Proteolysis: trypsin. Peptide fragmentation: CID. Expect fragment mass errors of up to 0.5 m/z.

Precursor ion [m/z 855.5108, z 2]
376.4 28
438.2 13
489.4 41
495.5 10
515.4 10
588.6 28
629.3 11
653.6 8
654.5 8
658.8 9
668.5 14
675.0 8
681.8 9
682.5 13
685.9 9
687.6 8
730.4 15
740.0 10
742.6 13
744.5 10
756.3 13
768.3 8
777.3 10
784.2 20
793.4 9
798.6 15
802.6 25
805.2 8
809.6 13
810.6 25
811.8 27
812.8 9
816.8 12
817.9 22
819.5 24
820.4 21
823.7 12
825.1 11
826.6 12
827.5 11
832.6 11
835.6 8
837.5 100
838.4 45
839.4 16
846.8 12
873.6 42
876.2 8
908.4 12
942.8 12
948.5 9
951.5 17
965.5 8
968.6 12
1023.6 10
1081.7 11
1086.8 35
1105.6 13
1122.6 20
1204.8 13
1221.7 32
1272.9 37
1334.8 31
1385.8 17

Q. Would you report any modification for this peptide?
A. Yes. Modification list: a TMT 6/10/11-plex tag on K13.

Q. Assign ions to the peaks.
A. y1 at 376.4, y2 at 489.4, y3 at 588.6, y4 at 687.6, y5 at 802.6, y6 at 873.6, y8 at 1086.8, y9 at 1272.9, y10 at 1385.8, y12++ at 798.6, b7 at 837.5, b9 at 1023.6, b10 at 1122.6, b11 at 1221.7, b12 at 1334.8, b7-H2O at 819.5, b10-NH3 at 1105.6, parent-H2O++ at 846.8, b7 isotope at 838.4

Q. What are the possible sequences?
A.
1) NPILWNVADVVIK(+229.16): almost certain

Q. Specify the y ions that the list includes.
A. y1, y2, y3, y4, y5, y6, y8, y9, y10 and y12.